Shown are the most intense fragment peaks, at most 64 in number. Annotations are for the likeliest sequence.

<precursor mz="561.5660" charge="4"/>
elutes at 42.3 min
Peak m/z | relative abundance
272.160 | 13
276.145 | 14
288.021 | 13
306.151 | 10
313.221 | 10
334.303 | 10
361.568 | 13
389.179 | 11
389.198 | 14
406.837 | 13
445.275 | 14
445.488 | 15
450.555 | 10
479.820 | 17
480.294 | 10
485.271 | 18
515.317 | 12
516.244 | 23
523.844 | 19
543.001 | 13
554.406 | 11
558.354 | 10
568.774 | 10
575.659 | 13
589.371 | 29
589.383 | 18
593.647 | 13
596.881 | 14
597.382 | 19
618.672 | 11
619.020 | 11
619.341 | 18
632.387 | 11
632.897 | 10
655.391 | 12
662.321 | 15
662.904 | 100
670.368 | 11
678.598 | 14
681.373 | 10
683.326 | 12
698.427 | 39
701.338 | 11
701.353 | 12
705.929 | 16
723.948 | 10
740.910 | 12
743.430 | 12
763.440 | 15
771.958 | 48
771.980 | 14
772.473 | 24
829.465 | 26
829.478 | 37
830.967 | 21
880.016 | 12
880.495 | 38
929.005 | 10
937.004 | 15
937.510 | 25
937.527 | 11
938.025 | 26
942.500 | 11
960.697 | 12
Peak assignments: 445.275 [y4]; 558.354 [y5]; 589.371 [y10^2+]; 662.904 [y11^2+]; 698.427 [y12^2+]; 771.958 [y13^2+]; 829.465 [y14^2+]; 937.004 [y16^2+]; 272.160 [b3]; 485.271 [b5]; 701.353 [b7]; 763.440 [y13-NH3^2+]; 683.326 [b7-H2O]; 313.221 [internal KLA]; 937.510 [y16^2+ M+1]
Candidate peptides:
* LASVNTDFAFSLYKKLALKN (confidence 99%)
From protein: Serine protease inhibitor A3K (Serpina3k, P07759); Protein positions: 48-67; Species: Mus musculus; Precursor neutral mass: 2242.235 Da

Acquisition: Origin (species): Mus musculus. Sample conditions: material: plasma; extract: endogenous peptide extract. Protease treatment was omitted before the peptides were measured. The peptides were measured on timsTOF HT.